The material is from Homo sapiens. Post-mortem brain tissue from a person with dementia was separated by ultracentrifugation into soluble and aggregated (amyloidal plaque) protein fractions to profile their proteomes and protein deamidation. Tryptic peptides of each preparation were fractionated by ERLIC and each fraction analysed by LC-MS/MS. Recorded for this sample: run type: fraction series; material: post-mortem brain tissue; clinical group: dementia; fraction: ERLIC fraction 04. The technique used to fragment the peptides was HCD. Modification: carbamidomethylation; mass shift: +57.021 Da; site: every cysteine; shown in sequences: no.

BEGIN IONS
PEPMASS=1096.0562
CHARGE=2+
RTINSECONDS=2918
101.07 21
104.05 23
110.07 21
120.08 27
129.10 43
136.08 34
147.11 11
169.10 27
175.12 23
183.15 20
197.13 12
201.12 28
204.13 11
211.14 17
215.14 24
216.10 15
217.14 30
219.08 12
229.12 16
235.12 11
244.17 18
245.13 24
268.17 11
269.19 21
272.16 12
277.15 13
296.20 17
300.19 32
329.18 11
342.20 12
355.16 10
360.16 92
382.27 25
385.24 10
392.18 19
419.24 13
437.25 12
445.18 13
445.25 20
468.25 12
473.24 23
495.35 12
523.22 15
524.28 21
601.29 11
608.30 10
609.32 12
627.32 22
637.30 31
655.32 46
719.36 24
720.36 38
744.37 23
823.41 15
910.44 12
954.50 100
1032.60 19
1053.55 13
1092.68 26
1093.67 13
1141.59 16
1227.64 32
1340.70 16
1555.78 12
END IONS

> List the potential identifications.
MLDLYSQISSVPIGYSHPAL
Est. probability: 99%

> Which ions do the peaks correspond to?
101.07 = imm. Q | 104.05 = imm. M | 110.07 = imm. H | 136.08 = imm. Y | 217.14 = a2+ | 245.13 = b2+ | 268.17 = int PIG | 300.19 = y3+ | 329.18 = int SQI | 342.20 = int LDL | 360.16 = b3+ | 392.18 = int DLY | 419.24 = y4-H2O+ | 437.25 = y4+ | 445.18 = int GYSH | 445.25 = a4+ | 473.24 = b4+ | 524.28 = y5+ | 655.32 = int PIGYSH | 744.37 = y7+ | 954.50 = y9+ | 1227.64 = y12+ | 1340.70 = y13+ | 1555.78 = y15+

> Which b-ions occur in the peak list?
b2, b3 and b4.

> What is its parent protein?
4-aminobutyrate aminotransferase, mitochondrial (ABAT, P80404), residues 93 to 112.

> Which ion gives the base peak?
It is y9+ at m/z 954.50: the last 9 residues (PIGYSHPAL), charge 1+.